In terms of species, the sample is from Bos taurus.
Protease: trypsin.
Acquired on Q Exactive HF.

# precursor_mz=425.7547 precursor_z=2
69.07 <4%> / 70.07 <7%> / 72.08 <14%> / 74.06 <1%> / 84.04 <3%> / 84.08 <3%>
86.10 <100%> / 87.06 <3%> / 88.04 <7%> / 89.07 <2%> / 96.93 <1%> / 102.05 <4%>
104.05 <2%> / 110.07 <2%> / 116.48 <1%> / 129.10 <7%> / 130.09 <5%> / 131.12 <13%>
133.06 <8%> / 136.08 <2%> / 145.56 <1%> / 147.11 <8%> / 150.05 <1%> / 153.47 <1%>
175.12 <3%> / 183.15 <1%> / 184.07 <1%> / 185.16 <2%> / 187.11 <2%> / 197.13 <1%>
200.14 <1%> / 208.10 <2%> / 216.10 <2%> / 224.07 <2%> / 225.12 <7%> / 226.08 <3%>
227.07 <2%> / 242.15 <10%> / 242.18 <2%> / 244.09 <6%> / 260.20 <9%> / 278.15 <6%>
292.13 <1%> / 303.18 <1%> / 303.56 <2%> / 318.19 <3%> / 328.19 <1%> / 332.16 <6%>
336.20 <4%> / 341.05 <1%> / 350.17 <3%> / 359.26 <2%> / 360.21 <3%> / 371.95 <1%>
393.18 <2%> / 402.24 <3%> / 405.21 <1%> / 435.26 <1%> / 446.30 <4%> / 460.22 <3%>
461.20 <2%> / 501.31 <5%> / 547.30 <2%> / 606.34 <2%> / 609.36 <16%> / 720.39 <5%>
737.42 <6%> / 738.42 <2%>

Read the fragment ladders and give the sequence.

The neutral mass calculated from the precursor m/z 425.7547 and charge 2+ is 849.495 Da.

y series, reading in from the C-terminus, initial value water plus a proton (19.018):
y1 147.11: +128.09 = K
y2 260.20: +113.09 = L/I
y3 359.26: +99.06 = V
y4 446.30: +87.04 = S
y5 609.36: +163.06 = Y
y6 737.42: +128.06 = Q
Subtracting the last y ion from MH+: 113.08 = L/I

b series (read from the N-terminus; start 1.007, a proton):
b2 242.15: +241.14 = a gap that could be L/I + Q
b3 405.21: +163.06 = Y

The peptide in the match is IQYSVIK, at 849.496 Da by calculation. Note that the steps do not separate L from I.

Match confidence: near certain
Ion assignments: Imm-V = 72.08, Imm-Q-NH3 = 84.04, Imm-K-NH3 = 84.08, Imm-L/I = 86.10, y1-H2O = 129.10, y1-NH3 = 130.09, Imm-Y = 136.08, y1 = 147.11, internal-SV = 187.11, b2-NH3 = 225.12, b2 = 242.15, y2 = 260.20, internal-QY = 292.13, internal-YSV-H2O = 332.16, internal-YSV = 350.17, y3 = 359.26, y6-H2O²⁺ = 360.21, b3 = 405.21, y4 = 446.30, y5 = 609.36, y6-NH3 = 720.39, y6 = 737.42
Probably co-isolated: HVVPNEVVVQR/3 at m/z 425.91, with y1 = 175.12, y2 = 303.18, b3 = 336.20, y3 = 402.24, y4 = 501.31, b5 = 547.30